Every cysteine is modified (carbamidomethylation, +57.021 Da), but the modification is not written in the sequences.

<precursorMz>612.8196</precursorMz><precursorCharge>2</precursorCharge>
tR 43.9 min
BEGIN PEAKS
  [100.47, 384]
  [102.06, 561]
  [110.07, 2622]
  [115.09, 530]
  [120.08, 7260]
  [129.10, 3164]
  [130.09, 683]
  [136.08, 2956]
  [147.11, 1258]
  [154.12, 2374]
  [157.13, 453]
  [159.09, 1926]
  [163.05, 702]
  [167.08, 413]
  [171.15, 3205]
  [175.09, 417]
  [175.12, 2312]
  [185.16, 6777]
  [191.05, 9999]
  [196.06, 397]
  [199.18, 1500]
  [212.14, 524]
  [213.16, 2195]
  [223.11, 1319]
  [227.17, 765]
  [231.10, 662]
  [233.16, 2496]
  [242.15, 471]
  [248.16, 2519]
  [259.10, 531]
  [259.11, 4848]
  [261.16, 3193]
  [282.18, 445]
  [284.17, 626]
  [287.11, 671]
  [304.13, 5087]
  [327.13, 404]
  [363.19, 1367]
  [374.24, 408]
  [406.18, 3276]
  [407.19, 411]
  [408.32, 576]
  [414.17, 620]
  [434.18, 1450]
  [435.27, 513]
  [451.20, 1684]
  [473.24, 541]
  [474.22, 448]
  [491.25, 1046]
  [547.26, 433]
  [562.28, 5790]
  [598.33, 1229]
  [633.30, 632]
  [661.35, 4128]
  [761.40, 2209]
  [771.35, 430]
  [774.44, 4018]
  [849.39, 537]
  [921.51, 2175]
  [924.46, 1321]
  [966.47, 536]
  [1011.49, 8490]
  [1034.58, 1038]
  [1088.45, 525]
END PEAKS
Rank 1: [+43.0058]-M[+15.9949]LFLVAQDTK, 90%
Mods: carbamylation on the N-terminus and oxidation on M1; Molecular formula: C54H89N13O17S; Calculated mass: 1223.6220 Da; Error: +2.2 ppm; Matched intensity: 55%; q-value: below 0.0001
Peak labels: 120.08 -> imm(F), 129.10 -> y1-H2O, 130.09 -> y1-NH3, 147.11 -> y1, 163.05 -> a1, 185.16 -> LV-CO internal, 191.05 -> b1, 213.16 -> LV internal, 233.16 -> LF-CO internal, 248.16 -> y2, 261.16 -> LF internal, 304.13 -> b2, 363.19 -> y3, 374.24 -> LFL internal, 451.20 -> b3, 473.24 -> y4-H2O, 474.22 -> y4-NH3, 491.25 -> y4, 562.28 -> y5, 661.35 -> y6, 774.44 -> y7, 921.51 -> y8, 1034.58 -> y9

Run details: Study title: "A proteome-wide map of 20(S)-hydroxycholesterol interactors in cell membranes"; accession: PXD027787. The sample material stems from Mus musculus. Sample conditions: strain: NIH3T3; material: cell lysate; extract: biotinylated 20(S)-hydroxycholesterol probe pulldown. Proteolysis was carried out with trypsin. Fragmentation technique: HCD.